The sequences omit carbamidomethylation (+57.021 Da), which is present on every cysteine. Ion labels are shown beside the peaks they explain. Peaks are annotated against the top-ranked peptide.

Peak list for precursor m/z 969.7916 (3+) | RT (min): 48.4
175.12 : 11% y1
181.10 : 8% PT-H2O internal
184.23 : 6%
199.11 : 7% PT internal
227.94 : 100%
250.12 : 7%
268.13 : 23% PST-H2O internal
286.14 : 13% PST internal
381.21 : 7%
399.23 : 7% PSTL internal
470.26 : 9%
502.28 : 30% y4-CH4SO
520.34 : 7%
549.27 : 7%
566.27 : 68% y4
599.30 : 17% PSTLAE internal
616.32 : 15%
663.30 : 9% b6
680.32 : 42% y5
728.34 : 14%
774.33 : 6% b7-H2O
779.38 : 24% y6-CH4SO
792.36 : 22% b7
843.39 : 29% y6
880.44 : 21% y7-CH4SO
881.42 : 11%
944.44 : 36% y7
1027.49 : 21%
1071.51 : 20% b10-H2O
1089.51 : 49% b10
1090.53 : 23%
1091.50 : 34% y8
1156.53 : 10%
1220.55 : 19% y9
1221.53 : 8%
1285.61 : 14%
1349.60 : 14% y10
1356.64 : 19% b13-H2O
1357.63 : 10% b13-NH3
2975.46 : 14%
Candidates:
1) EKYANGEPTVPSTLAEEFTYNPFM(+15.99)R | 0.90
Elemental formula: C130H191N31O43S
Calculated mass: 2906.3433 Da
Mass error: +3.3 ppm
Intensity explained: 67%
Cleavages seen: 11 of 24
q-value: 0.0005
Protein: Hydroxyacylglutathione hydrolase, mitochondrial (Hagh, A0A0A7HSI1)
Position in protein: 251-275
Taxon: Heterocephalus glaber
Measured neutral mass: 2906.353 Da

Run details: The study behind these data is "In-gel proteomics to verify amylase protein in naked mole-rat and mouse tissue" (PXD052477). Organisms in this study: Mus musculus and Heterocephalus glaber. Sample details: extract: in-gel tryptic digest. Protein digestion was performed with trypsin. Acquired on Orbitrap Exploris 480 with HCD.